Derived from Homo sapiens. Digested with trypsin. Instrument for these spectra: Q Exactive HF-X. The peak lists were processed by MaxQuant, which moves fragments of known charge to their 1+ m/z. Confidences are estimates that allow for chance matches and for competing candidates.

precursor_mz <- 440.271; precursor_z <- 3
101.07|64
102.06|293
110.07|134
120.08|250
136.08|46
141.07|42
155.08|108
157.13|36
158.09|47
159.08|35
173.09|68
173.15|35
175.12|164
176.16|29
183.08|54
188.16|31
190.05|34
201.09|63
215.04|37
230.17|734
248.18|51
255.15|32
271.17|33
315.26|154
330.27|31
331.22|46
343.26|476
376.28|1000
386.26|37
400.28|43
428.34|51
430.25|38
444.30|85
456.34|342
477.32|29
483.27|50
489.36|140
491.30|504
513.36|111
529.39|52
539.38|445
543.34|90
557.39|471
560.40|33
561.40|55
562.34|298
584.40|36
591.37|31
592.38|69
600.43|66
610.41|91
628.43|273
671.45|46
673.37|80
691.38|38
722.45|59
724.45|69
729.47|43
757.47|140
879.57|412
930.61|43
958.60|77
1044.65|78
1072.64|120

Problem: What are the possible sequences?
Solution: (tmt)-LLTAEADK(tmt)
Estimated probability: 0.99
Next best: none close

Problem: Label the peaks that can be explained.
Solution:
376.28 → y1
491.30 → y2
562.34 → y3
691.38 → y4
343.26 → b1
456.34 → b2
557.39 → b3
628.43 → b4
757.47 → b5
673.37 → y4-H2O
539.38 → b3-H2O
610.41 → b4-H2O
315.26 → a1
428.34 → a2
529.39 → a3
600.43 → a4
729.47 → a5
155.08 → int(TA-H2O)
173.09 → int(TA)
183.08 → int(AE-H2O)
201.09 → int(AE)
102.06 → Imm-E
230.17 → tag ion

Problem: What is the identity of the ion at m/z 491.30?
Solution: What appears at m/z 491.30 is y2, namely the last 2 residues (DK), charge 1+.

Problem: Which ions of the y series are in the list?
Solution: y1, y2, y3 and y4.

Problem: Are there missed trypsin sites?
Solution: No, none.

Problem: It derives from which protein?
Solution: Pleiotropic regulator 1 (PLRG1, O43660), residues 477 to 484.